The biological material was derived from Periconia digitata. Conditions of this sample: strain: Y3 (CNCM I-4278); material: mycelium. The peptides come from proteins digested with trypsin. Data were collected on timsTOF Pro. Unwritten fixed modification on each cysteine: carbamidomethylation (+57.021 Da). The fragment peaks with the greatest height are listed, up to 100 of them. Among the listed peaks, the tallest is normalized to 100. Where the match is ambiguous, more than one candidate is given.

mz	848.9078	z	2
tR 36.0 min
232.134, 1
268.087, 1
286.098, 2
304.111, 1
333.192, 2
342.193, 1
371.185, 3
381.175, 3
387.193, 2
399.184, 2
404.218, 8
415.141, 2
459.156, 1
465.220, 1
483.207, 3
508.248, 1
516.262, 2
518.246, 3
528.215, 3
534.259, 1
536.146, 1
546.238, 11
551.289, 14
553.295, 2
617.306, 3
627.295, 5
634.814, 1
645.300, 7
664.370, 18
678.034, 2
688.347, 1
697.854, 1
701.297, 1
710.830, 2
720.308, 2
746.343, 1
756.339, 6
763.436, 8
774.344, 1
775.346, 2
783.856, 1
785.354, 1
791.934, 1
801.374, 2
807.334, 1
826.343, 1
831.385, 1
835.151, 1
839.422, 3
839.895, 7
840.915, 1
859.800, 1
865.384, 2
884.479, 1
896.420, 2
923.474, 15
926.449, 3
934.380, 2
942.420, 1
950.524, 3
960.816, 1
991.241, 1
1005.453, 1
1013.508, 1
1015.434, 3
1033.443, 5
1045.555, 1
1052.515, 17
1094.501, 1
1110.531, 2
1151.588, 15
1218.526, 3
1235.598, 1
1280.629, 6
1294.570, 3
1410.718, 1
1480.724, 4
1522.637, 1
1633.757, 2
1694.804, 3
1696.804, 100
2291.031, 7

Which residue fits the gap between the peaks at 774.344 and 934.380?
The gap is 160.036, which matches cysteine (C) with carbamidomethylation, residue mass 160.031.

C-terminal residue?
Arginine (R).

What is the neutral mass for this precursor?
Using (m/z − 1.00728) × 2, the mass is 1695.801 Da.

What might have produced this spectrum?
ESSLEVECVLFATGR (prob. 99%)

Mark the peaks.
232.134  y2
286.098  b3-H2O
304.111  b3
333.192  y3
387.193  y4-NH3
399.184  b4-H2O
404.218  y4
518.246  y9-NH3++
534.259  y5-NH3
546.238  b5
551.289  y5
617.306  a6
627.295  b6-H2O
645.300  b6
664.370  y6
688.347  y12-H2O++
756.339  b7-H2O
763.436  y7
774.344  b7
839.895  parent-H2O++
923.474  y8
934.380  b8
1005.453  a9
1015.434  b9-H2O
1033.443  b9
1052.515  y9
1151.588  y10
1280.629  y11
1480.724  y13
1696.804  parent